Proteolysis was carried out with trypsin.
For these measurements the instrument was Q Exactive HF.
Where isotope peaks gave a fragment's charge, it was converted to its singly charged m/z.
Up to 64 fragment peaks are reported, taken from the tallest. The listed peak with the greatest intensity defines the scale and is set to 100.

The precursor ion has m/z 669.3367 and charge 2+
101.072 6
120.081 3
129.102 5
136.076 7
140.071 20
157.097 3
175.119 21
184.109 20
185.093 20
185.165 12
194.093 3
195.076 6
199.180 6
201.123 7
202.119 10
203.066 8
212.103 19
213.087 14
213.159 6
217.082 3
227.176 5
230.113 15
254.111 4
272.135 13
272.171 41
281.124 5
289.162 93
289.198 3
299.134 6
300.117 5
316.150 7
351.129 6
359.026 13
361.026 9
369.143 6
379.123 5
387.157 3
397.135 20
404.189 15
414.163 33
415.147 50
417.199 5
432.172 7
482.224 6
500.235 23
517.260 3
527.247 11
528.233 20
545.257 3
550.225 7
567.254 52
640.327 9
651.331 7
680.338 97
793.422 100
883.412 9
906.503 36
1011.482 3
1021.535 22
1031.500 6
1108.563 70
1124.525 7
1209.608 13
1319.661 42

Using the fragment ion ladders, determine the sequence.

Taking the precursor at m/z 669.3367 with its charge of 2+, we get a neutral mass of 1336.659 Da.

y ladder, starting at 19.018 for water plus a proton, read from the C-terminus:
y1 175.119: +156.101 = R
y2 289.162: +114.043 = N
y3 404.189: +115.027 = D
y4 567.254: +163.065 = Y
y5 680.338: +113.084 = L/I
y6 793.422: +113.084 = L/I
y7 906.503: +113.081 = L/I
y8 1021.535: +115.032 = D
y9 1108.563: +87.028 = S
y10 1209.608: +101.045 = T
Whole peptide (MH+) minus the last y ion: 128.06 = Q

From the N-terminus, the b series, with one proton (1.007) as its origin:
b2 230.113: +229.106 = perhaps Q + T (order unknown)
b4 432.172: +202.059 = perhaps A + M, or D + S (order unknown)
b5 545.257: +113.085 = L/I

Peptide matched to the spectrum: QTSDIILYDNR, computed mass 1336.662 Da. Telling L from I takes more than these masses.

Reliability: very strong
What each peak is:
175.119: y1 +R
289.162: y2 +N
404.189: y3 +D
567.254: y4 +Y
680.338: y5 +L
793.422: y6 +I
906.503: y7 +I
1021.535: y8 +D
1108.563: y9 +S
1209.608: y10 +T
230.113: b2 +QT
432.172: b4 +SD
545.257: b5 +I
272.135: y2-NH3
550.225: y4-NH3
212.103: b2-H2O
213.087: b2-NH3
299.134: b3-H2O
300.117: b3-NH3
414.163: b4-H2O
415.147: b4-NH3
527.247: b5-H2O
528.233: b5-NH3
640.327: b6-H2O
1031.500: b9-H2O
101.072: a1
202.119: a2
517.260: a5
199.180: internal II-CO
203.066: internal SD
227.176: internal II
316.150: internal SDI
417.199: internal TSDI
136.076: Y immonium